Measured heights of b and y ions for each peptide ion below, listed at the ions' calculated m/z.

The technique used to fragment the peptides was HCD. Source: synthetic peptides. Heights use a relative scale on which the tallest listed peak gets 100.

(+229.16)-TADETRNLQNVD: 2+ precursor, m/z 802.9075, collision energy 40
134.045 2 (y1)
233.113 6 (y2)
331.218 36 (b1)
402.255 19 (b2)
452.240 20 (b6^2)
475.215 3 (y4)
509.262 19 (b7^2)
517.282 100 (b3)
565.804 7 (b8^2)
629.833 27 (b9^2)
646.325 56 (b4)
686.855 57 (b10^2)
736.389 6 (b11^2)
747.372 21 (b5)
858.443 13 (y7)
903.473 3 (b6)
959.490 34 (y8)
1088.533 35 (y9)
1130.600 3 (b8)
1203.560 9 (y10)
1274.597 16 (y11)

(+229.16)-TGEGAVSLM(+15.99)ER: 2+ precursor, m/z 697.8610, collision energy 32
175.119 100 (y1)
304.162 17 (y2)
331.218 46 (b1)
388.239 13 (b2)
451.197 3 (y3)
517.282 54 (b3)
564.281 3 (y4)
574.303 11 (b4)
645.341 48 (b5)
651.313 9 (y5)
744.409 49 (b6)
750.381 5 (y6)
821.419 2 (y7)
831.441 34 (b7)
878.440 16 (y8)
944.525 25 (b8)
1007.483 2 (y9)
1064.504 14 (y10)
1091.560 7 (b9)
1220.603 12 (b10)

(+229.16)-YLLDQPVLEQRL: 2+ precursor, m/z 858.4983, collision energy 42
288.203 9 (y2)
393.234 100 (b1)
416.262 47 (y3)
506.318 59 (b2)
545.304 23 (y4)
549.301 4 (y9^2)
619.402 27 (b3)
658.388 17 (y5)
734.429 72 (b4)
757.457 2 (y6)
854.509 17 (y7)
862.487 42 (b5)
959.540 5 (b6)
982.568 37 (y8)
1058.608 8 (b7)
1097.595 10 (y9)
1171.692 2 (b8)
1210.679 9 (y10)
1300.735 1 (b9)
1323.763 4 (y11)

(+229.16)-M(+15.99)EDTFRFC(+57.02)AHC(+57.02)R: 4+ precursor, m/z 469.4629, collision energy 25
236.608 12 (y3^2)
335.150 25 (y2)
377.206 6 (b1)
418.859 100 (y9^3)
457.201 12 (y10^3)
472.209 25 (y3)
503.727 6 (y7^2)
506.248 12 (b2)
577.261 25 (y8^2)
621.275 31 (b3)
627.785 25 (y9^2)
666.799 6 (b8^2)
685.298 6 (y10^2)
702.318 12 (b9^2)

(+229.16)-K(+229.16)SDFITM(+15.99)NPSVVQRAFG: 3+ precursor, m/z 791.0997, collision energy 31
223.108 3 (y2)
337.734 3 (b2^2)
395.247 100 (b3^2)
450.246 4 (y4)
468.781 34 (b4^2)
480.767 19 (y9^2)
525.323 49 (b5^2)
575.847 49 (b6^2)
578.305 12 (y5)
587.428 3 (b1)
649.365 32 (b7^2)
677.373 22 (y6)
706.386 51 (b8^2)
776.441 25 (y7)
789.487 7 (b3)
798.429 7 (b10^2)
847.963 4 (b11^2)
863.473 16 (y8)
897.497 6 (b12^2)
936.555 6 (b4)
960.526 78 (y9)
961.526 34 (b13^2)
1049.640 9 (b5)
1074.569 22 (y10)
1150.687 7 (b6)
1221.604 6 (y11)
1322.652 7 (y12)

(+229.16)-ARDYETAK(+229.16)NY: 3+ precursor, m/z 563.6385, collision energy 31
182.081 12 (y1)
229.158 15 (b2^2)
286.671 100 (b3^2)
296.124 20 (y2)
432.724 83 (b5^2)
483.248 19 (b6^2)
572.335 16 (b3)
653.382 74 (y3)
697.396 35 (b8^2)
724.419 46 (y4)
754.417 21 (b9^2)
825.467 74 (y5)
1117.573 57 (y7)

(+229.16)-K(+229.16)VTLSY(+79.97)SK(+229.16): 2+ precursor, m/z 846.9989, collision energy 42
376.276 33 (y1)
450.818 2 (b4^2)
463.308 25 (y2)
494.334 4 (b5^2)
587.428 100 (b1)
686.497 33 (b2)
706.337 9 (y3)
787.544 29 (b3)
793.369 19 (y4)
900.628 19 (b4)
906.453 11 (y5)
987.660 10 (b5)
1007.501 15 (y6)
1106.570 11 (y7)
1230.690 2 (b6)
1317.722 2 (b7)

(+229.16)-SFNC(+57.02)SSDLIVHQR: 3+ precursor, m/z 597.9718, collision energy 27
175.119 14 (y1)
220.622 18 (y3^2)
270.156 19 (y4^2)
303.178 24 (y2)
317.202 3 (b1)
326.698 16 (y5^2)
383.240 22 (y6^2)
440.236 54 (y3)
440.754 9 (y7^2)
464.271 10 (b2)
484.270 8 (y8^2)
527.786 4 (y9^2)
539.305 100 (y4)
578.314 30 (b3)
607.801 3 (y10^2)
652.389 59 (y5)
738.344 18 (b4)
745.369 6 (b11^2)
765.473 16 (y6)
809.398 3 (b12^2)
825.376 8 (b5)
880.500 18 (y7)
912.408 4 (b6)
967.532 17 (y8)
1027.435 42 (b7)
1054.564 5 (y9)
1140.519 17 (b8)
1253.603 4 (b9)
1352.672 4 (b10)

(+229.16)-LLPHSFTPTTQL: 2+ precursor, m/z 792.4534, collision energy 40
132.102 3 (y1)
260.160 5 (y2)
343.254 47 (b1)
361.208 3 (y3)
456.338 100 (b2)
462.779 7 (b6^2)
513.303 8 (b7^2)
553.391 14 (b3)
559.309 5 (y5)
690.450 20 (b4)
777.482 15 (b5)
924.550 8 (b6)
1025.598 4 (b7)

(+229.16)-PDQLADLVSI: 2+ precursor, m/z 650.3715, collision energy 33
132.102 7 (y1)
219.134 37 (y2)
318.202 1 (y3)
442.250 5 (b2)
570.308 17 (b3)
683.393 13 (b4)
754.430 10 (b5)
869.457 100 (b6)
982.541 66 (b7)
1081.609 23 (b8)
1168.641 1 (b9)

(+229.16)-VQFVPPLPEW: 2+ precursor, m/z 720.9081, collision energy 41
205.097 5 (y1)
329.239 16 (b1)
334.140 3 (y2)
431.193 14 (y3)
457.297 60 (b2)
604.366 100 (b3)
703.434 69 (b4)
738.382 5 (y6)
800.487 4 (b5)
1010.624 2 (b7)

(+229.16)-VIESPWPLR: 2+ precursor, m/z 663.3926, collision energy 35
175.119 91 (y1)
288.203 3 (y2)
329.239 100 (b1)
385.256 24 (y3)
442.323 38 (b2)
571.365 66 (b3)
658.397 71 (b4)
668.388 26 (y5)
755.420 71 (y6)
884.462 26 (y7)
941.529 57 (b6)
997.547 55 (y8)
1038.582 2 (b7)
1151.666 15 (b8)